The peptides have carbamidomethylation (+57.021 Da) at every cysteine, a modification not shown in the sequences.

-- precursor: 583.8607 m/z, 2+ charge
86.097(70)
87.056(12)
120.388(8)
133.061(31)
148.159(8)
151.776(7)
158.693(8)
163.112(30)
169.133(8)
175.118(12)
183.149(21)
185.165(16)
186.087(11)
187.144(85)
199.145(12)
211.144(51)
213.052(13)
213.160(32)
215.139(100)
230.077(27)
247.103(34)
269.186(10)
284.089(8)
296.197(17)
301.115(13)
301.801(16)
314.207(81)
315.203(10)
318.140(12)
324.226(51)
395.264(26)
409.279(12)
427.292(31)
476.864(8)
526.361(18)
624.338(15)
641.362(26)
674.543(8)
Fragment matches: b(2)+ (215.139) | a(2)+ (187.144) | b(3)+ (314.207) | imm. L/I (86.097) | int(PL) (211.144) | int(PLL) (324.226) | y(2)+ (247.103) | int(LV) (213.160) | b(4)+ (427.292) | y(1)+ (133.061) | y(2)-NH3+ (230.077) | int(PLLA) (395.264) | y(6)+ (641.362) | int(PL-CO) (183.149) | b(5)+ (526.361) | b(3)-H2O+ (296.197) | int(LV-CO) (185.165) | y(6)-NH3+ (624.338) | y(3)-NH3+ (301.115) | imm. N (87.056) | y(3)+ (318.140) | b(4)-H2O+ (409.279) | int(AN) (186.087)
Suggested sequence: TLVLVPLLANN, 99%
Molecular formula: C54H95N13O15
Cleavages seen: 7 of 10
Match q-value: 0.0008
From protein: S-arrestin (Sag, P20443)
Position in protein: 278-288
Taxon: Mus musculus
Precursor neutral mass: 1165.707 Da
Peptide ends: one end was not made by the enzyme
Order not fixed by the main ion series: T1-L2, P6-L8

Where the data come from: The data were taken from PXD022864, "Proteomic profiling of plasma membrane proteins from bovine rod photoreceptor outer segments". Species listed for the study: Bos taurus and Mus musculus. Experimental condition: material: retina serial section; section number: 3. enzyme=trypsin. Measured on Q Exactive HF (HCD).